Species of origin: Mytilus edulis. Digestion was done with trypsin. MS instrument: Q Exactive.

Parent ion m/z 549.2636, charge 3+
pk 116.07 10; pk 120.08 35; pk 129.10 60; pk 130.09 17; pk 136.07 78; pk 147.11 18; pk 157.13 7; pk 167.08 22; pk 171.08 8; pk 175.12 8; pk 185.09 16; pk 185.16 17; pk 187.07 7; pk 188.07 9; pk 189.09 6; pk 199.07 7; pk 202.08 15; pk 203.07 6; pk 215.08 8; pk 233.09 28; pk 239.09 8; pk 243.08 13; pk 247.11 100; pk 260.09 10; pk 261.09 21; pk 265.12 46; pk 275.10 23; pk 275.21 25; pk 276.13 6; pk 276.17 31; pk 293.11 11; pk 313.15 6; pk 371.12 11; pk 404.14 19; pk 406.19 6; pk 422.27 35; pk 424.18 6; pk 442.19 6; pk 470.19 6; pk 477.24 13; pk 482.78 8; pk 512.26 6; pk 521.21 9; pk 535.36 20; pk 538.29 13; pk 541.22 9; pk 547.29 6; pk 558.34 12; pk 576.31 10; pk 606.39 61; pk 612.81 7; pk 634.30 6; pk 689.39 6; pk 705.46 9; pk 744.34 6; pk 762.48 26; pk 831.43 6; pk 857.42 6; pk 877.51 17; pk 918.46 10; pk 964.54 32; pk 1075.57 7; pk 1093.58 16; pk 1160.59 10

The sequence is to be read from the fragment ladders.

The 3+ precursor at m/z 549.2636 corresponds to a neutral mass of 1644.769 Da.

y ladder (C-terminus first), start = water + proton (19.018):
y1 147.11: +128.09 = K
y2 275.21: +128.10 = K
y3 422.27: +147.06 = F
y4 535.36: +113.09 = L/I
y5 606.39: +71.03 = A
y6 705.46: +99.07 = V
y7 762.48: +57.02 = G
y8 877.51: +115.03 = D
y9 964.54: +87.03 = S
y10 1093.58: +129.04 = E
Last y ion to whole peptide (MH+): 552.20 = a gap of unknown composition

Combined: {552.20}ESDGVALFKK. These steps give only the mass of each gap. I and L are not distinguished.

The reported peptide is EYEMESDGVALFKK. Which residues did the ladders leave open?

- EYEM: calculated 552.189, observed 552.20
Its calculated mass is 1644.771 Da, and the precursor gives 1644.769.

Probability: 99%
Explained peaks: 120.08 [Imm-F]; 129.10 [y1-H2O]; 130.09 [y1-NH3]; 136.07 [Imm-Y]; 147.11 [y1]; 203.07 [int. SD]; 233.09 [int. EM-CO]; 243.08 [int. EM-H2O]; 260.09 [int. SDG]; 261.09 [int. EM]; 265.12 [a2]; 275.10 [b2-H2O]; 275.21 [y2]; 276.17 [int. FK]; 293.11 [b2]; 404.14 [b3-H2O]; 422.27 [y3]; 482.78 [y9++]; 535.36 [y4]; 538.29 [y10-H2O++]; 547.29 [y10++]; 606.39 [y5]; 612.81 [y11++]; 705.46 [y6]; 762.48 [y7]; 877.51 [y8]; 964.54 [y9]; 1075.57 [y10-H2O]; 1093.58 [y10]